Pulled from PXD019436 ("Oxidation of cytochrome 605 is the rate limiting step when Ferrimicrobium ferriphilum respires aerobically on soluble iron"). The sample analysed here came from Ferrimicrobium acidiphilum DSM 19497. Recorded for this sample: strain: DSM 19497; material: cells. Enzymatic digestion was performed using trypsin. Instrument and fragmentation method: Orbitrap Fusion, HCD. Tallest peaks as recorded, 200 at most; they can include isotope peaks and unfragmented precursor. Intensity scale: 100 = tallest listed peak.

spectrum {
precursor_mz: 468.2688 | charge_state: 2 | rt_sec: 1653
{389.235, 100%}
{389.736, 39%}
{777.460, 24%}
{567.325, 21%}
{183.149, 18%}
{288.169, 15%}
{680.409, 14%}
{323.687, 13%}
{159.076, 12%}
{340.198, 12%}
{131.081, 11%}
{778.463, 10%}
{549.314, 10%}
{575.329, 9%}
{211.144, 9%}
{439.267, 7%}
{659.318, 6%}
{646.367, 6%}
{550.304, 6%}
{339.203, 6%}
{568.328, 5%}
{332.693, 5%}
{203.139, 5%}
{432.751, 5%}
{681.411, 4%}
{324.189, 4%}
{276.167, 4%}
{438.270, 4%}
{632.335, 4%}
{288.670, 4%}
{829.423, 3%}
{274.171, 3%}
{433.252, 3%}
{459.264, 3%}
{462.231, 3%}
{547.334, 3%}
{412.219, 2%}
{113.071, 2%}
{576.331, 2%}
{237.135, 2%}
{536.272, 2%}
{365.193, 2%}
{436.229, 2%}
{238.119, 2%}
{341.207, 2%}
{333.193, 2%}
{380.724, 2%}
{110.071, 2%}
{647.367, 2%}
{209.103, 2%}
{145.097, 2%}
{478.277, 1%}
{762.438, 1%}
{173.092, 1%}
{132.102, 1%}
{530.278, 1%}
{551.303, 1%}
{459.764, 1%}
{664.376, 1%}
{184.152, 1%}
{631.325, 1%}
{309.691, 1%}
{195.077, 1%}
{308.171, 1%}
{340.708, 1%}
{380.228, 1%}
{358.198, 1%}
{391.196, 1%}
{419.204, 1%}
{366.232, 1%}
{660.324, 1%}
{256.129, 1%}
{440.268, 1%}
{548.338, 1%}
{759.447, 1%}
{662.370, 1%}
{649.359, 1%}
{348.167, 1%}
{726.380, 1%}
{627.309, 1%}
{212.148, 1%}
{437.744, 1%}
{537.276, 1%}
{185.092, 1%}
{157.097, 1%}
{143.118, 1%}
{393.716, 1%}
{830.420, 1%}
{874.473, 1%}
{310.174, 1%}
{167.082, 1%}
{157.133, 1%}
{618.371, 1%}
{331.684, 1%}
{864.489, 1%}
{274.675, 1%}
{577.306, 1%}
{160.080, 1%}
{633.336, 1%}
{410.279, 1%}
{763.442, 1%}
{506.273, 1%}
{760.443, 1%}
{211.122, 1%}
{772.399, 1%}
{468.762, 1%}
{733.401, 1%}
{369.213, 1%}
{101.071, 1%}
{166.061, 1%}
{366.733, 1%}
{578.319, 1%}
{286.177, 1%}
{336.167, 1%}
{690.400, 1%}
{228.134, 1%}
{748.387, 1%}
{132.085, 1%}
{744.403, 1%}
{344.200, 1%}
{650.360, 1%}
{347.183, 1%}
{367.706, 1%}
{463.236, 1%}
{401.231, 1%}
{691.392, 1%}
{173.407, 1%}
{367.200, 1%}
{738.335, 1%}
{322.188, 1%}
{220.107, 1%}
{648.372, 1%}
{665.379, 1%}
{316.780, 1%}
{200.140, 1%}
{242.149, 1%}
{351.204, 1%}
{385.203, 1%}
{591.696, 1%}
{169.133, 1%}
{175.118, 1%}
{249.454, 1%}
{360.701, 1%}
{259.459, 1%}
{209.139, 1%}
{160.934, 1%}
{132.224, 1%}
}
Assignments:
ion	m/z
y1+	132.102
y2+	203.139
y3+	340.198
y4+	439.267
y5+	567.325
y6+	680.409
y6++	340.708
y7+	777.460
y7++	389.235
y8+	864.489
y8++	432.751
b2+	159.076
b3+	256.129
b4+	369.213
b7+	733.401
b7++	367.200
y3-H2O+	322.188
y5-NH3+	550.304
y7-NH3++	380.724
b3-H2O+	238.119
b4-H2O+	351.204
b7-H2O++	358.198
b8-H2O++	393.716
a2+	131.081
a3+	228.134
p-H2O++	459.264
internal SP-CO	157.097
internal SP-H2O	167.082
internal PI-CO	183.149
internal SP	185.092
internal HA	209.103
internal VH-CO	209.139
internal PI	211.144
internal VH	237.135
internal IQ	242.149
internal VHA	308.171
internal PIQ	339.203
internal QVH	365.193
internal QVHA	436.229
internal PIQV	438.270
internal IQVH	478.277
internal PIQVH	575.329
internal PIQVHA	646.367
immonium Q	101.071
immonium H	110.071
a2+ iso1	132.085
b2+ iso1	160.080
internal PI-CO iso1	184.152
internal PI iso1	212.148
y7++ iso1	389.736
y8++ iso1	433.252
y4+ iso1	440.268
p-H2O++ iso1	459.764
y5-NH3+ iso1	551.303
y5+ iso1	568.328
internal PIQVH iso1	576.331
internal PIQVHA iso1	647.367
internal PIQVHA iso2	648.372
y6+ iso1	681.411
y7+ iso1	778.463
Peptide candidates:
* ASPIQVHAL (very strong, 99%)
Modifications: none | Calculated monoisotopic mass: 934.5236 Da | Precursor mass error: -0.6 ppm | Intensity explained: 74% | Source protein: Dipeptide transport system permease protein DppB (dppB1, A0A0D8FY02) | Location: 43-51 | Protein's organism: Ferrimicrobium acidiphilum | Residues the ladder does not order: none